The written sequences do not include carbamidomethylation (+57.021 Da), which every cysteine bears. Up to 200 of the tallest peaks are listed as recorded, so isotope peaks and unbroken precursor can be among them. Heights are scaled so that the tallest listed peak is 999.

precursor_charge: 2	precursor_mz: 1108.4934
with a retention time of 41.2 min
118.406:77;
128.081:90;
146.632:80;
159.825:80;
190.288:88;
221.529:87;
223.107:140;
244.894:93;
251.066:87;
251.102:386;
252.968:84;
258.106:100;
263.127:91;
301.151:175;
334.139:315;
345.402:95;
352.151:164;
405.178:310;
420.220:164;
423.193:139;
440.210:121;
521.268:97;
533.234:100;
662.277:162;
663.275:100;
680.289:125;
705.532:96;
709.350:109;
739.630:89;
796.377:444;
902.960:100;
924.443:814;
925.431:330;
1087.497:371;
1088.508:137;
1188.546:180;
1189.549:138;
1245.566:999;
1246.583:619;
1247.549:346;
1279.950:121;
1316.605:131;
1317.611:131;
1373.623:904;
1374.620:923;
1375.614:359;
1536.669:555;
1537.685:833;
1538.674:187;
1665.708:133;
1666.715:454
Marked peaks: y4 420.220, y5 +T 521.268, y7 +ST 709.350, y8 +S 796.377, y10 +GA 924.443, y11 +Y 1087.497, y12 +T 1188.546, y13 +G 1245.566, y14 +A 1316.605, y15 +G 1373.623, y16 +Y 1536.669, y17 +E 1665.708, b2 +SY 251.102, b3 +T 352.151, b4 +A 423.193, b6 +QE 680.289, b3-H2O 334.139, b4-H2O 405.178, b5-H2O 533.234, b6-H2O 662.277, a2 223.107, QE internal 258.106, TAQ internal 301.151, b6-H2O isotope 663.275, y11 isotope 1088.508, y12 isotope 1189.549, y14 isotope 1317.611, y15 isotope 1374.620, y15 2nd isotope 1375.614, y16 isotope 1537.685
Ranked matches: {"SYTAQEYGAGTYGASSTTSTGR": 0.99}
Error: +2.6 ppm; Matched intensity: 74%; Bond coverage: 15 of 21; From protein: Probable ATP-dependent RNA helicase DDX17 (DDX17, Q92841); Protein positions: 649-670; Precursor neutral mass: 2214.972 Da

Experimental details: Derived from Homo sapiens. Recorded for this sample: method: Q Exactive, LC-MS/MS. Acquired with HCD fragmentation.